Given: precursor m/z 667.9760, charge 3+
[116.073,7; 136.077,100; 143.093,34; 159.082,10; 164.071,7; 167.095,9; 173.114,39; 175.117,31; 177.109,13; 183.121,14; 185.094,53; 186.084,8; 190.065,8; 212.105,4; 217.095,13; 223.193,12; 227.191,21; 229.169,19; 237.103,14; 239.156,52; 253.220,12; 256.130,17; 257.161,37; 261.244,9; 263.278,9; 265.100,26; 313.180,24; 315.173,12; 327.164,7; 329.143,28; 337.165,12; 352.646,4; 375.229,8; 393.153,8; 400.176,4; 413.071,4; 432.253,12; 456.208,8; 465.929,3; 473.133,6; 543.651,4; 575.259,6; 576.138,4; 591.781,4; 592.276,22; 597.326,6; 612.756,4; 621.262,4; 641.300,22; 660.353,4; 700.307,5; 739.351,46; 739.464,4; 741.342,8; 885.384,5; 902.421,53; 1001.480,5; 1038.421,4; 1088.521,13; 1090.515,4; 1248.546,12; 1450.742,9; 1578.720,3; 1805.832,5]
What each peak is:
| m/z | ion |
|---|---|
| 175.117 | y1 |
| 375.229 | y3 |
| 432.253 | y4 |
| 592.276 | y5 |
| 739.351 | y6 |
| 902.421 | y7 |
| 1001.480 | y8 |
| 1088.521 | y9 |
| 1248.546 | y10 |
| 185.094 | b2 |
| 256.130 | b3 |
| 327.164 | b4 |
| 456.208 | b5 |
| 641.300 | b7 |
| 575.259 | y5-NH3 |
| 885.384 | y7-NH3 |
| 329.143 | internal-AEQ |
| 136.077 | immonium Y |
Sequence: [+42.0106]-AAAAEQGLC[+57.0215]SVYFC[+57.0215]GSIR (near certain, 99%)
Modifications: acetylation on the N-terminus, carbamidomethylation on C9 and carbamidomethylation on C14; Molecular formula: C85H132N24O28S2; Calculated monoisotopic mass: 2000.9084 Da; Error: -1.1 ppm; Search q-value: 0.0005; Protein: 2'-deoxynucleoside 5'-phosphate N-hydrolase 1 (Dnph1, G3HYT5); Residues: 2-19; Taxon: Cricetulus griseus; Neutral mass: 2000.906 Da

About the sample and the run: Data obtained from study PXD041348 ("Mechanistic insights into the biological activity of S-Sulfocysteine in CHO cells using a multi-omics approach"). The analysed material came from Cricetulus griseus. Sample details: run type: fraction series; strain: CHO-K1 GS; material: cells; extract: tryptic peptides, high pH reversed-phase fraction; fraction: fraction 2. Digestion: trypsin. Which instrument? timsTOF Pro.